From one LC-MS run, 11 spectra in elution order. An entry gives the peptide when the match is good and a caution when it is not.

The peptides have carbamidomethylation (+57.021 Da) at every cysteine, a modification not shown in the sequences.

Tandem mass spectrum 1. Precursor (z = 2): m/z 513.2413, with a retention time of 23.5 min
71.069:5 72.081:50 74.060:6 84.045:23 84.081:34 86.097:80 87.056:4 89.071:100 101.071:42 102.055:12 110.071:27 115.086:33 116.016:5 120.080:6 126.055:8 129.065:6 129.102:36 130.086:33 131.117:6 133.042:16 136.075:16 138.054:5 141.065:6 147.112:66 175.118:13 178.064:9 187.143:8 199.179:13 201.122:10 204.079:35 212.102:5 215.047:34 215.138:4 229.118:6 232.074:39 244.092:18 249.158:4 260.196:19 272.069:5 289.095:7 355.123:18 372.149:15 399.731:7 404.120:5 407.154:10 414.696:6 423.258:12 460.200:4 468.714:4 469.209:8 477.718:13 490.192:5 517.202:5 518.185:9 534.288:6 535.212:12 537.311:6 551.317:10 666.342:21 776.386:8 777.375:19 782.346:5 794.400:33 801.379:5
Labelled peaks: 147.112 (y(1) +K) | 260.196 (y(2) +I) | 423.258 (y(3) +Y) | 551.317 (y(4) +Q) | 666.342 (y(5) +D) | 794.400 (y(6) +Q) | 477.718 (y(7)++ +C) | 232.074 (b(2) +AC) | 129.102 (y(1)-H2O) | 130.086 (y(1)-NH3) | 534.288 (y(4)-NH3) | 776.386 (y(6)-H2O) | 777.375 (y(6)-NH3) | 468.714 (y(7)-H2O++) | 469.209 (y(7)-NH3++) | 204.079 (a(2)) | 372.149 (QDQ internal) | 404.120 (CQD internal) | 407.154 (DQY internal) | 535.212 (QDQY internal) | 84.045 (imm(Q-NH3)) | 84.081 (imm(K-NH3)) | 86.097 (imm(L/I)) | 101.071 (imm(Q)) | 133.042 (imm(C(cam))) | 136.075 (imm(Y))
Best match: ACQDQYIK
Conf.: 99%

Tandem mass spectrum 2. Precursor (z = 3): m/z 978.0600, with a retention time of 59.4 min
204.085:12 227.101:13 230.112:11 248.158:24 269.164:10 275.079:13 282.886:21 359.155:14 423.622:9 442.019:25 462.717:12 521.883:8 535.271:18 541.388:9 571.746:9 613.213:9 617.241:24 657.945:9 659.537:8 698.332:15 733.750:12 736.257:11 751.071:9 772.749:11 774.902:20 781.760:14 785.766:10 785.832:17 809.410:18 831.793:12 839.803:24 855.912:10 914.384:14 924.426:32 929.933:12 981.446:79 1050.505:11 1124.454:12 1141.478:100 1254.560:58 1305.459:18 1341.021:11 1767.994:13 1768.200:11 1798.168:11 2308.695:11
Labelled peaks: 248.158 (y(2) +TK) | 535.271 (y(5) +SAE) | 698.332 (y(6) +Y) | 924.426 (y(8) +PE) | 462.717 (y(8)++) | 981.446 (y(9) +G) | 1141.478 (y(10) +C) | 1254.560 (y(11) +I) | 359.155 (b(3) +DKD) | 617.241 (b(5) +EE) | 1305.459 (b(12)) | 839.803 (b(15)++ +CNV) | 1124.454 (y(10)-NH3) | 227.101 (b(2)-NH3) | 781.760 (b(14)-NH3++) | 275.079 (NC internal)
Best match: DKDEEGGEDDTNCNVICGPEYSAETK
Conf.: 90%

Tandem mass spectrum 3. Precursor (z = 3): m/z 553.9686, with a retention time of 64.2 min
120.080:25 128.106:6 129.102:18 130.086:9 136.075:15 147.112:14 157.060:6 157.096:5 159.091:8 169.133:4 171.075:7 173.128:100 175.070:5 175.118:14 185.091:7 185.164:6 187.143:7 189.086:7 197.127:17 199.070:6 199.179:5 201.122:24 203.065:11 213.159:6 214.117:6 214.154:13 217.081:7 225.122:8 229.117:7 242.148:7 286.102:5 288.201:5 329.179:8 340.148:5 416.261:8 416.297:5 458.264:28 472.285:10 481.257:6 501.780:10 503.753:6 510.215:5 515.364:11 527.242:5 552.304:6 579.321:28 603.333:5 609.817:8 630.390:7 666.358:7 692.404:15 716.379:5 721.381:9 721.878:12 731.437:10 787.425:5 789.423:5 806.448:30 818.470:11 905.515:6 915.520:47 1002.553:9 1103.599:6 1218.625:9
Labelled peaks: 147.112 (y(1) +K) | 416.297 (y(3) +LR) | 515.364 (y(4) +V) | 630.390 (y(5) +D) | 731.437 (y(6) +T) | 818.470 (y(7) +S) | 915.520 (y(8) +P) | 458.264 (y(8)++) | 1002.553 (y(9) +S) | 501.780 (y(9)++) | 1103.599 (y(10) +T) | 552.304 (y(10)++) | 1218.625 (y(11) +D) | 609.817 (y(11)++) | 666.358 (y(12)++ +L) | 201.122 (b(2) +SI) | 329.179 (b(3) +Q) | 129.102 (y(1)-H2O) | 130.086 (y(1)-NH3) | 721.381 (y(13)-H2O++) | 721.878 (y(13)-NH3++) | 173.128 (a(2)) | 157.096 (SP-CO internal) | 171.075 (TS-H2O internal) | 185.091 (SP internal) | 185.164 (VL-CO internal) | 189.086 (TS internal) | 199.070 (DT-H2O internal) | 213.159 (VL internal) | 214.154 (IQ-CO internal) | 217.081 (DT internal) | 229.117 (LD internal) | 242.148 (IQ internal)
Best match: SIQLDTSPSTDVLRK
Conf.: 99%

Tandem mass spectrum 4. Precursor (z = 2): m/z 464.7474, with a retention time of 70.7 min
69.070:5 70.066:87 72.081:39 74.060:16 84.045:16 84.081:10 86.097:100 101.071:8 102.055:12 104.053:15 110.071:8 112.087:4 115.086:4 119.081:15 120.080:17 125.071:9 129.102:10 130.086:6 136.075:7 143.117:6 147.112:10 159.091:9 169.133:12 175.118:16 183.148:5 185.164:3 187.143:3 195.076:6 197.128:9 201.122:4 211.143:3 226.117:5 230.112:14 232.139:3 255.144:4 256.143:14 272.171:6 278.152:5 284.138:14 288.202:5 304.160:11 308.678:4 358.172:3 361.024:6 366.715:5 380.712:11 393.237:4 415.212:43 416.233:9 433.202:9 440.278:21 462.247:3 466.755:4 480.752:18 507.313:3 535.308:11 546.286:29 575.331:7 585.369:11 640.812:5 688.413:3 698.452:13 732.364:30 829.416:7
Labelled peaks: 175.118 (y(1) +R) | 304.160 (y(2) +E) | 433.202 (y(3) +E) | 546.286 (y(4) +L) | 732.364 (y(5) +W) | 829.416 (y(6) +P) | 415.212 (y(6)++) | 197.128 (b(2) +VP) | 358.172 (y(5)-NH3++) | 169.133 (a(2)) | 256.143 (PW-CO internal) | 284.138 (PW internal) | 70.066 (imm(P)) | 72.081 (imm(V)) | 84.045 (imm(E-H2O)) | 86.097 (imm(L/I)) | 102.055 (imm(E)) | 112.087 (imm(R-NH3)) | 159.091 (imm(W))
Best match: VPWLEER
Conf.: 99%

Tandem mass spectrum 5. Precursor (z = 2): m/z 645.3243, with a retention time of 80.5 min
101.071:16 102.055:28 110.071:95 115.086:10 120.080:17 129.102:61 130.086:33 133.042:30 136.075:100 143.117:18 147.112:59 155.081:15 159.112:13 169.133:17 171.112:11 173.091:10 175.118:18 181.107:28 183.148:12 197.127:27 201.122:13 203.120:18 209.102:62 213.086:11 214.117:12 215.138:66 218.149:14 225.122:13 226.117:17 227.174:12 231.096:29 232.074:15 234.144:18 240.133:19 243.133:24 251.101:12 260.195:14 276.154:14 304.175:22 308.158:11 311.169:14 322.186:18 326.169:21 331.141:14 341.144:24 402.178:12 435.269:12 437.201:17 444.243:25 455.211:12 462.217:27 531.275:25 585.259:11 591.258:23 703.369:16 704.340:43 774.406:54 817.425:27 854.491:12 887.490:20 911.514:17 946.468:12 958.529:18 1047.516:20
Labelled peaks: 147.112 (y(1) +K) | 276.154 (y(2) +E) | 462.217 (y(4) +GE) | 591.258 (y(5) +E) | 704.340 (y(6) +L) | 817.425 (y(7) +I) | 946.468 (y(8) +E) | 1047.516 (y(9) +T) | 243.133 (b(2) +EL) | 129.102 (y(1)-H2O) | 130.086 (y(1)-NH3) | 225.122 (b(2)-H2O) | 326.169 (b(3)-H2O) | 455.211 (b(4)-H2O) | 102.055 (a(1)) | 215.138 (a(2))
Best match: ELTEILEGEEK
Conf.: 99%

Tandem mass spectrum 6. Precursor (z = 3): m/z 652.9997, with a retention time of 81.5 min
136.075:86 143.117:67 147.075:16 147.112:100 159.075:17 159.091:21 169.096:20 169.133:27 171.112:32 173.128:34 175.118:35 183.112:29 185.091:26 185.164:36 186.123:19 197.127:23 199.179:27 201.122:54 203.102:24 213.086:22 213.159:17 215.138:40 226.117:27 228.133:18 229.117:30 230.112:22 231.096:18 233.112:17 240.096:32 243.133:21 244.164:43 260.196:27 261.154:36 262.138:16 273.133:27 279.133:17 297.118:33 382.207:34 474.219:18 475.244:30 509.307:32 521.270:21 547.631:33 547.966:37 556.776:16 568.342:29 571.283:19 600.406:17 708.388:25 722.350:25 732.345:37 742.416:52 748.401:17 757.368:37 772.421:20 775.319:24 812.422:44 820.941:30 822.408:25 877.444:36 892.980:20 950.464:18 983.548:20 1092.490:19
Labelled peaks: 147.112 (y(1) +K) | 732.345 (y(7)) | 571.283 (b(5)) | 812.422 (b(7) +LQ) | 475.244 (b(8)++ +H) | 556.776 (b(9)++ +Y) | 186.123 (y(2)-H2O) | 136.075 (imm(Y))
Best match: ARLDDLQHYLPSQDTGK
Conf.: 90%

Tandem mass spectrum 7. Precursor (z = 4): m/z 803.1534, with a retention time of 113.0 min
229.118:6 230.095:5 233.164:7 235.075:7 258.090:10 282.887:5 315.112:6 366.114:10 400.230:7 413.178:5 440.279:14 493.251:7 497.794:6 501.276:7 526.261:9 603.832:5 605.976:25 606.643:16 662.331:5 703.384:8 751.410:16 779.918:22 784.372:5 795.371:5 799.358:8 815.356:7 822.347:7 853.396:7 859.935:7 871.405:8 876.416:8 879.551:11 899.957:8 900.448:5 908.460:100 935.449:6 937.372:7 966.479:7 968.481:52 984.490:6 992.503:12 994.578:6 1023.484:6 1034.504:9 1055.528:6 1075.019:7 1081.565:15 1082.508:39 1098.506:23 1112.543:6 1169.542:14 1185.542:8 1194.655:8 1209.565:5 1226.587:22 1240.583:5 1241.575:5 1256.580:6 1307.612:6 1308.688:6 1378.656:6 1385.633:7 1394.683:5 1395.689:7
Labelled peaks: 400.230 (y(4)) | 879.551 (y(8)) | 440.279 (y(8)++) | 994.578 (y(9) +D) | 497.794 (y(9)++) | 603.832 (y(11)++ +PD) | 751.410 (y(14)++ +PPT) | 501.276 (y(14)+++) | 779.918 (y(15)++ +G) | 859.935 (y(16)++ +C) | 908.460 (y(17)++ +P) | 605.976 (y(17)+++) | 992.503 (y(19)++ +PA) | 493.251 (b(4)) | 784.372 (b(7) +SGF) | 871.405 (b(8) +S) | 984.490 (b(9) +L) | 1055.528 (b(10) +A) | 1112.543 (b(11) +G) | 1226.587 (b(12) +N) | 662.331 (b(13)++ +P) | 1394.683 (b(14) +A) | 853.396 (b(8)-H2O) | 966.479 (b(9)-H2O) | 1209.565 (b(12)-NH3) | 229.118 (DI internal) | 230.095 (PC-CO internal) | 258.090 (PC internal) | 315.112 (PCG internal) | 1395.689 (b(14) isotope)
Best match: NLHQSGFSLAGNPAPCGPPTPDDIPIRPAGR
Conf.: 99%

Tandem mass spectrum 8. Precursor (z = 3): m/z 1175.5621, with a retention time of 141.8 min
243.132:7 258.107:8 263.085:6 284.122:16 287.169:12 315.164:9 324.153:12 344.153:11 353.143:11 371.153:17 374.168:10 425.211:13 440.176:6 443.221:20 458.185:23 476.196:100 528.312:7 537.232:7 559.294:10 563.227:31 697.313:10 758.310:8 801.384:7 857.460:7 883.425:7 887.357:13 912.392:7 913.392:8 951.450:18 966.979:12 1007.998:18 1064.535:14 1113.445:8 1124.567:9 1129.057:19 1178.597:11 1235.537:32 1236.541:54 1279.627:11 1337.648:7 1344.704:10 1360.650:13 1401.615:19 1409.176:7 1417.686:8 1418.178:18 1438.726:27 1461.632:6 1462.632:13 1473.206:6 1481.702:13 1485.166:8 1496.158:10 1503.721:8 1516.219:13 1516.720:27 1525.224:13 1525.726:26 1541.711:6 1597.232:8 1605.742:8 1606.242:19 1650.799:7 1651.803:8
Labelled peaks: 476.196 (y(5)) | 563.227 (y(6) +S) | 1485.166 (y(26)++) | 1541.711 (y(27)++ +I) | 1605.742 (y(29)++ +GA) | 315.164 (b(4)) | 443.221 (b(6) +GA) | 857.460 (b(10)) | 1438.726 (b(14)) | 1650.799 (b(16) +PD) | 951.450 (b(18)++ +HN) | 1007.998 (b(19)++ +L) | 1064.535 (b(20)++ +I) | 1129.057 (b(21)++ +E) | 1178.597 (b(22)++ +V) | 1360.650 (b(25)++ +SNY) | 1417.686 (b(26)++ +N) | 1481.702 (b(27)++ +Q) | 1525.224 (b(28)++ +S) | 458.185 (y(5)-H2O) | 1597.232 (y(29)-NH3++) | 425.211 (b(6)-H2O) | 1409.176 (b(26)-NH3++) | 1473.206 (b(27)-NH3++) | 1516.219 (b(28)-H2O++) | 1516.720 (b(28)-NH3++) | 287.169 (a(4)) | 284.122 (PEG internal) | 371.153 (SPEG internal) | 1418.178 (b(26)++ isotope) | 1525.726 (b(28)++ isotope) | 1606.242 (y(29)++ isotope) | 1651.803 (b(16) isotope)
Best match: SGAVGAITSLYFRDPDHNLIEVSNYNQSPEGSS
Conf.: 90%
Another precursor seems to contribute: IEEEEQEPEPPEPFEYIDE, charge 2, m/z 1174.50; its peaks: 243.132 (b(2)) | 263.085 (y(2)) | 758.310 (b(6)) | 887.357 (b(7)) | 912.392 (y(7)) | 1113.445 (b(9)) | 1235.537 (y(10)) | 1461.632 (y(12))

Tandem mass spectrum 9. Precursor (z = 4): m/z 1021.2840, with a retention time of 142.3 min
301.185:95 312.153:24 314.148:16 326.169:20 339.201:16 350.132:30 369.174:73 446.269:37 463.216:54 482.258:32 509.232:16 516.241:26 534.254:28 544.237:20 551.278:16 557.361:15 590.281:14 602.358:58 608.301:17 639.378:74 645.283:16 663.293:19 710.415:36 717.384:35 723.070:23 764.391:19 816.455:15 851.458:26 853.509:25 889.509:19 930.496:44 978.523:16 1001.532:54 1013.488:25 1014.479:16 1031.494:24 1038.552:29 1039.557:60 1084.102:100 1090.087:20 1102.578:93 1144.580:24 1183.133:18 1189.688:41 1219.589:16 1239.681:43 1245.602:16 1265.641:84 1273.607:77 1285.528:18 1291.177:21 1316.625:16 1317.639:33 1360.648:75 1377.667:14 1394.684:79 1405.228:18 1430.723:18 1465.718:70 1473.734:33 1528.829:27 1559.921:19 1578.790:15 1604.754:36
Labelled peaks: 301.185 (y(3) +PGK) | 639.378 (y(6) +PQI) | 851.458 (y(8) +PD) | 1189.688 (y(11) +PLK) | 1559.921 (y(15)) | 1084.102 (y(22)++) | 723.070 (y(22)+++) | 1239.681 (y(25)++ +PDV) | 1273.607 (b(11)) | 1604.754 (b(14) +PSF) | 1245.602 (a(11)) | 312.153 (PDV internal) | 326.169 (PEV internal) | 339.201 (PQI internal) | 482.258 (PEVGV internal) | 509.232 (PAGGPE internal) | 544.237 (PSFPD internal) | 551.278 (PDPQI internal)
Best match: MLPAMDRPM[Oxidation]TLPSFPDVPAGGPEVGVTLPLKPDPQIPGK
Conf.: 35%
Next best: MLPAM[Oxidation]DRPMTLPSFPDVPAGGPEVGVTLPLKPDPQIPGK [15%]; M[Oxidation]LPAMDRPMTLPSFPDVPAGGPEVGVTLPLKPDPQIPGK [10%]
Positional isomers that this scan does not fully resolve.

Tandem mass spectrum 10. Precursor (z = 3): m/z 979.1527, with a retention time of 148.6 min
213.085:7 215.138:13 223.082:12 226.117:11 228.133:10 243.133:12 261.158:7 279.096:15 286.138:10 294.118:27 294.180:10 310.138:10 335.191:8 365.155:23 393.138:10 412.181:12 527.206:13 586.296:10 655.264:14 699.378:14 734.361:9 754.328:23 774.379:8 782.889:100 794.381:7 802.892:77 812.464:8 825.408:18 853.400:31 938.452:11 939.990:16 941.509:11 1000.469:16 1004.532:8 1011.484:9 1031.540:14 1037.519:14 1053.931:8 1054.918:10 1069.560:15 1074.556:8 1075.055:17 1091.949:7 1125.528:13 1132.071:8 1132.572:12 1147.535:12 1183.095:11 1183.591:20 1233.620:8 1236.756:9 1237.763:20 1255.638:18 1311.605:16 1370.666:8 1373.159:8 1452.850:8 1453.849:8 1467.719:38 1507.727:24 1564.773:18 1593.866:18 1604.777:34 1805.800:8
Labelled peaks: 335.191 (y(3) +STK) | 825.408 (y(7)) | 1011.484 (y(8) +W) | 1125.528 (y(9) +N) | 1311.605 (y(10) +W) | 1507.727 (y(12) +PV) | 1604.777 (y(13) +P) | 802.892 (y(13)++) | 938.452 (b(9)) | 1037.519 (b(10) +V) | 794.381 (y(13)-NH3++) | 294.180 (PPV internal) | 412.181 (PQGE internal) | 527.206 (PQGED internal) | 655.264 (PQGEDQ internal)
Best match: AIPQGEDQVVFFPPVWNWSQQFSTK
Conf.: 90%

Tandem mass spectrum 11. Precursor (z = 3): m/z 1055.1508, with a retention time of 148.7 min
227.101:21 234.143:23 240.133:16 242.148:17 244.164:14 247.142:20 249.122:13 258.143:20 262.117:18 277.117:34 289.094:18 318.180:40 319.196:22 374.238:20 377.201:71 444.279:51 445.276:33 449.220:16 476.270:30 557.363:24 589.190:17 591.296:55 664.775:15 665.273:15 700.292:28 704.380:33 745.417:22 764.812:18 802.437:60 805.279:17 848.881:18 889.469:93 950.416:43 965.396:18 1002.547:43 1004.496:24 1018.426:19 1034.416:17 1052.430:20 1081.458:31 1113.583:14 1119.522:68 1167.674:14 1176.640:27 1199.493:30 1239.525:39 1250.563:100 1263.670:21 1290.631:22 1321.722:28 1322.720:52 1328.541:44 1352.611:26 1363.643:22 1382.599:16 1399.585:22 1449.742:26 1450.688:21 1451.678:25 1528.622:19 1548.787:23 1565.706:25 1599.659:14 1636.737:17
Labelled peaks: 374.238 (y(4)) | 445.276 (y(5) +A) | 745.417 (y(9)) | 802.437 (y(10) +G) | 889.469 (y(11) +S) | 1002.547 (y(12) +L) | 1290.631 (y(14) +CQ) | 1451.678 (y(28)++) | 262.117 (b(2) +FN) | 1018.426 (b(9)) | 1113.583 (y(13)-NH3) | 805.279 (b(7)-NH3) | 240.133 (LSG-H2O internal) | 258.143 (LSG internal) | 318.180 (GLF internal)
Best match: FNVGEDCPVFDGLFEFCQLSGGGSVAGAVK
Conf.: 90%

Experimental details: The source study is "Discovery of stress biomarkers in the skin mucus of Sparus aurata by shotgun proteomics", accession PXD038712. Sample origin: Sparus aurata. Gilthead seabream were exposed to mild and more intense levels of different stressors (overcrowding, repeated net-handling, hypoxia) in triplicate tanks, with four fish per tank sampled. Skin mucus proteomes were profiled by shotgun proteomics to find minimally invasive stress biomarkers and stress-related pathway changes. Experimental condition: material: skin mucus; treatment: hypoxia. The proteins underwent trypsin digestion. Note that the instrument was Q Exactive.